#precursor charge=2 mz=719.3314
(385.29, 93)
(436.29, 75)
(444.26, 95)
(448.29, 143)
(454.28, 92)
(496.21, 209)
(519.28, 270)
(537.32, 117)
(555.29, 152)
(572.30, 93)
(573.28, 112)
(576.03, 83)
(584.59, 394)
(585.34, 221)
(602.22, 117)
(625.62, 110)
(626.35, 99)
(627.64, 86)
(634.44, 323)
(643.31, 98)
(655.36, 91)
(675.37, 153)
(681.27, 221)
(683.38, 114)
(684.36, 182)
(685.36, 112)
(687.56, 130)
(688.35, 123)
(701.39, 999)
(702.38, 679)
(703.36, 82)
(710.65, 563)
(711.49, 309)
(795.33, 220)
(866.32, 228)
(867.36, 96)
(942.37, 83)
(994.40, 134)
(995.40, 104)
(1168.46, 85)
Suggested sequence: VAVC[Propionamide]QANGQSM[Oxidation]SR
Estimated probability: 90%
Also possible: nothing close
Modified residues: propionamide on C4 and oxidation on M11 | Calculated monoisotopic mass: 1436.6500 Da | Precursor error: -1.2 ppm | Share of listed intensity explained: 42% | From protein: Uncharacterized protein (A0A8W8KNR0) | Precursor neutral mass: 1436.648 Da | Stretches of unproven order: V1-A2, G8-Q9, S10-R13
Fragment ions:
m/z 496.21: y4
m/z 681.27: y6
m/z 795.33: y7
m/z 866.32: y8
m/z 994.40: y9
m/z 1168.46: y10
m/z 584.59: y10++
m/z 634.44: y11++
m/z 444.26: b4
m/z 572.30: b5
m/z 643.31: b6
m/z 942.37: b9
m/z 555.29: b5-NH3
m/z 626.35: b6-NH3
m/z 710.65: precursor-H2O++
m/z 867.36: y8 13C
m/z 995.40: y9 13C

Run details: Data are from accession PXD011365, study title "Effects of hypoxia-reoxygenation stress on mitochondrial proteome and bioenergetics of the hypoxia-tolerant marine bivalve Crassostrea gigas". Source species: Magallana gigas. Recorded for this sample: material: gill mitochondria; extract: phosphoprotein-enriched mitochondrial proteins. Protease for the digest: trypsin. The method of fragmentation was CID. Fragment m/z values are accurate only to about 0.5.